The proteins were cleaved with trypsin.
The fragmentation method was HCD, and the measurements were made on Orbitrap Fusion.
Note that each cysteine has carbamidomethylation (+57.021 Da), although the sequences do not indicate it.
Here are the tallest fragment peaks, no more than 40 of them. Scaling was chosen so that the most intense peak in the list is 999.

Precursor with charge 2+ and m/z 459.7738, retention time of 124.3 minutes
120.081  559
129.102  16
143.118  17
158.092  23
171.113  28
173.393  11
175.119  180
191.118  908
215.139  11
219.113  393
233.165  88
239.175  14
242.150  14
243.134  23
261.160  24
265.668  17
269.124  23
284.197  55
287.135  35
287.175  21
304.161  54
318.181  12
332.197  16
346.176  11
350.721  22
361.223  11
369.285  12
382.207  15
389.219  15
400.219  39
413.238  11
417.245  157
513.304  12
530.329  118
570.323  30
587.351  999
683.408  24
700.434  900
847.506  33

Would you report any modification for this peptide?
Modified: yes (deamidation on Q7).

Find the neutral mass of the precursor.
The neutral mass is 917.533 Da, from (m/z − 1.00728) × 2.

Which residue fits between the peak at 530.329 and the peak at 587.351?
The gap comes to 57.022. The residue that fits is glycine (G), residue mass 57.021.

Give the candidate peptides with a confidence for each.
{"AFLGLLQ(+0.98)R": 0.99}

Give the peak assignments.
120.081 Imm-F, 143.118 LG-CO internal, 158.092 y1-NH3, 171.113 LG internal, 175.119 y1, 191.118 a2, 215.139 LQ(+0.98)-CO internal, 219.113 b2, 233.165 FL-CO internal, 243.134 LQ(+0.98) internal, 261.160 FL internal, 265.668 y4^2, 284.197 LGL internal, 287.135 y2-NH3, 304.161 y2, 318.181 FLG internal, 332.197 b3, 350.721 y6^2, 361.223 a4, 389.219 b4, 400.219 y3-NH3, 413.238 GLLQ(+0.98) internal, 417.245 y3, 513.304 y4-NH3, 530.329 y4, 570.323 y5-NH3, 587.351 y5, 683.408 y6-NH3, 700.434 y6, 847.506 y7

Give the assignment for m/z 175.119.
At m/z 175.119: y1, corresponding to the last residue (R), charge 1+.

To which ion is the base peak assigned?
m/z 587.351 is identified as y5, representing the last 5 residues (GLLQR), charge 1+.

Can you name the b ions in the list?
b2, b3 and b4.

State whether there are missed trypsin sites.
The peptide contains none.